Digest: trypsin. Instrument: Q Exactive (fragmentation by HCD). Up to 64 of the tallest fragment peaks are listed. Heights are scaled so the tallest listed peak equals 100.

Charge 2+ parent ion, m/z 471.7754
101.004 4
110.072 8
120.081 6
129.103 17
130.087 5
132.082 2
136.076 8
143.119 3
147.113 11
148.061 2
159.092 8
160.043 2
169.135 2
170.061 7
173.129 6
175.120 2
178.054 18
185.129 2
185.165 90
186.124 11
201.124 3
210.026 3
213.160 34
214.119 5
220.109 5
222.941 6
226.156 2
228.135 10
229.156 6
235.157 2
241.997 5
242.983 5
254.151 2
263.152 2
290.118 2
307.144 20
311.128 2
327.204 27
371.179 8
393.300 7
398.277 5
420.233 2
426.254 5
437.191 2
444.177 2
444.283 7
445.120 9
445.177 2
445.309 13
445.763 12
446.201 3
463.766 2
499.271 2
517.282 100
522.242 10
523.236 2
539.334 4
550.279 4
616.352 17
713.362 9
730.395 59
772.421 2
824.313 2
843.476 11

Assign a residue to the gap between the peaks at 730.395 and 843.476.
The distance between the peaks is 113.081, which fits the residue mass of leucine or isoleucine (L/I), 113.084.

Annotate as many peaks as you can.
147.113: y1, 307.144: y2, 420.233: y3, 517.282: y4, 616.352: y5, 730.395: y6, 843.476: y7, 213.160: b2, 327.204: b3, 129.103: y1-H2O, 130.087: y1-NH3, 290.118: y2-NH3, 499.271: y4-H2O, 713.362: y6-NH3, 185.165: a2, 186.124: int(NV-CO), 214.119: int(NV), 228.135: int(LN), 371.179: int(PLC[Carbamidomethyl])

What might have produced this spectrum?
* VLNVPLC[Carbamidomethyl]K (confident, 99%)

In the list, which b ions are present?
b2 and b3.

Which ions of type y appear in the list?
y1, y2, y3, y4, y5, y6 and y7.

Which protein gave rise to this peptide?
Folate receptor alpha (FOLR1, P15328), residues 129 to 136.

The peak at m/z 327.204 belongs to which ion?
The ion b3 accounts for m/z 327.204: the first 3 residues (VLN), charge 1+.